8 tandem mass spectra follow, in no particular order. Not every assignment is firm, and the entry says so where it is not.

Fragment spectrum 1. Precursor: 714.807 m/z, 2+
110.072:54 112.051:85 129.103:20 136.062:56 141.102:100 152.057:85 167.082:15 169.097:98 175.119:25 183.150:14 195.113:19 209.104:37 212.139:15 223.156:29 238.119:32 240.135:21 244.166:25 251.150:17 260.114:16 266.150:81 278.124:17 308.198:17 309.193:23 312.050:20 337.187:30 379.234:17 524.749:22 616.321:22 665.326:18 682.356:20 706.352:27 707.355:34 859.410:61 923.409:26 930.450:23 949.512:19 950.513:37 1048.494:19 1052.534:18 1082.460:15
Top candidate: APS(ph)VAPTNM(ox)TGMR (0.70) or APS(ph)VAPTNMTGM(ox)R (0.20)
These differ only in where the modification sits.
Measured neutral mass: 1427.599 Da
What each peak is under the best match:
141.102,a2
169.097,b2
175.119,y1
238.119,b3-98
337.187,b4-98
859.410,y8-64
923.409,y8
930.450,y9-64

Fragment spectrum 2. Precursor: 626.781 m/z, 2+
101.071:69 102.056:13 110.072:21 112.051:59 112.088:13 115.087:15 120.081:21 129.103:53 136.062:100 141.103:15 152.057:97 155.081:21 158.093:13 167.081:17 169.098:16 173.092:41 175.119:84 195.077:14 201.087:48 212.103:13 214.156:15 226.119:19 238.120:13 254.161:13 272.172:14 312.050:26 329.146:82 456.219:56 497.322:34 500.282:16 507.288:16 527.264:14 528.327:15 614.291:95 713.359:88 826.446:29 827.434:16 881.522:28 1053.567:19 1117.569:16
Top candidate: AEQIVSAPS(ph)DR (0.90) or AEQIVS(ph)APSDR (0.10)
These differ only in where the modification sits.
Monoisotopic mass: 1251.5496 Da; Bond coverage: 3 of 10; Measured neutral mass: 1251.547 Da
What each peak is under the best match:
101.071,imm Q
102.056,imm E
112.088,imm R-17
141.103,int AP-28
158.093,y1-17
169.098,int AP
173.092,a2
175.119,y1
201.087,b2
329.146,b3
456.219,y4-98
527.264,y5-98
614.291,y6-98
713.359,y7-98
826.446,y8-98

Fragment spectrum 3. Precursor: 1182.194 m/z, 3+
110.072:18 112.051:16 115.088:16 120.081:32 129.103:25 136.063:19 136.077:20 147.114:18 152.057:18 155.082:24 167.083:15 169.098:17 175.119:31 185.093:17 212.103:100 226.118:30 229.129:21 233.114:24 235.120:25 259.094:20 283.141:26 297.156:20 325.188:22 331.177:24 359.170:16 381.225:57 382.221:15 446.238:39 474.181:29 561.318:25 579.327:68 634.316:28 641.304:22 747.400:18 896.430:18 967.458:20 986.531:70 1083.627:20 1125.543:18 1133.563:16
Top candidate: LFDYSDDAPIPSSSDPQTS(ph)PTAADPAALSTPSSR (0.20) or LFDY(ph)SDDAPIPSSSDPQTSPTAADPAALSTPSSR (0.15) or LFDYS(ph)DDAPIPSSSDPQTSPTAADPAALSTPSSR (0.10)
These differ only in where the modification sits.
Measured neutral mass: 3543.560 Da
What each peak is under the best match:
120.081,imm F
136.077,imm Y
175.119,y1
446.238,y4
474.181,int PSSSD
634.316,y6
747.400,y7
986.531,y10

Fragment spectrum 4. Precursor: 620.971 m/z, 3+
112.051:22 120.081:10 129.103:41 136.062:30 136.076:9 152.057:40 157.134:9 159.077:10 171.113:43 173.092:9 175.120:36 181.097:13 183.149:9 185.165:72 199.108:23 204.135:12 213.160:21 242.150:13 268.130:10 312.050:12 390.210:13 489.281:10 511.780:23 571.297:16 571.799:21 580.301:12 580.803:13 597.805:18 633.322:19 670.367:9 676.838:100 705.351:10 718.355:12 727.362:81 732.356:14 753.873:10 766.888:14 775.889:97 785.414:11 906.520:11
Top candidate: IVPTSAGDRGGPPS(ph)VGASR (0.99)
Monoisotopic mass: 1859.8891 Da; Bond coverage: 4 of 18; Measured neutral mass: 1859.891 Da
What each peak is:
159.077,int SA
171.113,int PT-28
175.120,y1
181.097,int PT-18
185.165,a2
199.108,int PT
213.160,b2
390.210,y4
489.281,y5
511.780,y11-98(2+)
597.805,y13-98(2+)
633.322,y14-98(2+)
676.838,y15-98(2+)
727.362,y16-98(2+)
775.889,y17-98(2+)

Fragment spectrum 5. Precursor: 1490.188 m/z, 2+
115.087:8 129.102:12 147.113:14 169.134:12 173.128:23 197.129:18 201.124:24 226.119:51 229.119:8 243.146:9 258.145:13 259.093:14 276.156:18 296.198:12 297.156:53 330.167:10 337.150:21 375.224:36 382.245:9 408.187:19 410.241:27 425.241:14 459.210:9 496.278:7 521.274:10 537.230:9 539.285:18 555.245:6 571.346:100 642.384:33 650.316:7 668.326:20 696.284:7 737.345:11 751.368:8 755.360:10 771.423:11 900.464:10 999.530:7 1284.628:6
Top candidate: TVEEPQALEETAAVETS(ph)DVEEAPVVEK (0.60) or TVEEPQALEETAAVET(ph)SDVEEAPVVEK (0.40)
These differ only in where the modification sits.
Measured neutral mass: 2978.361 Da
What each peak is under the best match:
129.102,y1-18
147.113,y1
169.134,int PV-28
173.128,a2
197.129,int PV
201.124,b2
226.119,int PQ
229.119,int VE
258.145,y2-18
259.093,int EE
276.156,y2
296.198,int PVV
297.156,int PQA
330.167,b3
375.224,y3
410.241,int PQAL
425.241,int PVVE
459.210,b4
539.285,int PQALE
571.346,y5
642.384,y6
668.326,int PQALEE
737.345,b7-18
755.360,b7
771.423,y7
900.464,y8
999.530,y9
1284.628,y12-98

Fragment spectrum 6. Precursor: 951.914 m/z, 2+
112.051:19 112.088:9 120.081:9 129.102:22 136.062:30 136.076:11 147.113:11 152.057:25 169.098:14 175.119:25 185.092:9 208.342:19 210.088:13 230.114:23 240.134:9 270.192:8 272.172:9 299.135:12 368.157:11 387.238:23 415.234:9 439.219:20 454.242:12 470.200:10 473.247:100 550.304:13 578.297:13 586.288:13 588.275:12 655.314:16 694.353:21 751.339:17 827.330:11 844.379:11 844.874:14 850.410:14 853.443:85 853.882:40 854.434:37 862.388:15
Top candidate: ASSAS(ph)AADQALVYDPNSR (0.60) or ASS(ph)ASAADQALVYDPNSR (0.20) or AS(ph)SASAADQALVYDPNSR (0.10)
These differ only in where the modification sits.
Measured neutral mass: 1901.813 Da
What each peak is under the best match:
112.088,imm R-17
136.076,imm Y
175.119,y1
299.135,b4-18
473.247,y4
588.275,y5
751.339,y6
850.410,y7

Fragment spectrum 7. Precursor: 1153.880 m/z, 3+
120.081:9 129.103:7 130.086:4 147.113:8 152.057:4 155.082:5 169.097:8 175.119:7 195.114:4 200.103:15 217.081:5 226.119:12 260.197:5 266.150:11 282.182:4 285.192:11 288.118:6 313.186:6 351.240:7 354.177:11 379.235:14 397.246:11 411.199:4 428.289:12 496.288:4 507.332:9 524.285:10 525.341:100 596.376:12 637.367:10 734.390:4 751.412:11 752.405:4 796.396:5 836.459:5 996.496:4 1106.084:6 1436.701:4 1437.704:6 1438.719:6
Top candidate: AGAIPQQGLINPTATDFEDVDVS(ph)EDEAAPPAIK (0.75) or AGAIPQQGLINPT(ph)ATDFEDVDVSEDEAAPPAIK (0.05) or AGAIPQQGLINPTAT(ph)DFEDVDVSEDEAAPPAIK (0.05)
These differ only in where the modification sits.
Measured neutral mass: 3458.618 Da
What each peak is under the best match:
120.081,imm F
129.103,y1-18
130.086,y1-17
147.113,y1
169.097,int AP
195.114,int PP
200.103,b3
217.081,int TD
226.119,int PQ
260.197,y2
266.150,int APP
282.182,int AIP
285.192,a4
288.118,int ATD
313.186,b4
354.177,int PQQ
379.235,int PPAI
411.199,int PQQG
428.289,y4
524.285,int PQQGL
525.341,y5
596.376,y6
637.367,int PQQGLI
836.459,b9

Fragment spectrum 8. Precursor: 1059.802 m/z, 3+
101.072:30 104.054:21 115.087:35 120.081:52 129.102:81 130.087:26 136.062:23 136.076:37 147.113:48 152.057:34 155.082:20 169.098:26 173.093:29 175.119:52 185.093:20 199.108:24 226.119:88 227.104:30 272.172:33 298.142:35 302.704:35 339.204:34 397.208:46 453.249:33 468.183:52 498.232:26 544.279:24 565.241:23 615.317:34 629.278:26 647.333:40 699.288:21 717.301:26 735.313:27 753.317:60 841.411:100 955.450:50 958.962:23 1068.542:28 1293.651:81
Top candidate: STSGGGGPST(ph)PGGTANMSGAATPQLNPEAFSYK (0.25) or STSGGGGPSTPGGTANMSGAAT(ph)PQLNPEAFSYK (0.20) or STSGGGGPS(ph)TPGGTANMSGAATPQLNPEAFSYK (0.15) or STSGGGGPSTPGGTANMS(ph)GAATPQLNPEAFSYK (0.15)
These differ only in where the modification sits.
Measured neutral mass: 3176.384 Da
What each peak is under the best match:
101.072,imm Q
104.054,imm M
120.081,imm F
129.102,y1-18
130.087,y1-17
136.076,imm Y
147.113,y1
199.108,y3(2+)
298.142,int PEA
339.204,int PQL
397.208,y3
453.249,int PQLN
498.232,int PGGTAN
544.279,y4
615.317,y5
647.333,y11(2+)
841.411,y7
955.450,y8
1068.542,y9
1293.651,y11

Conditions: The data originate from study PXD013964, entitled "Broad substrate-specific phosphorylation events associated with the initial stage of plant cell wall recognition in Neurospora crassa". The sample was taken from Neurospora crassa. Proteolytic enzyme: trypsin. Note that the instrument was Q Exactive.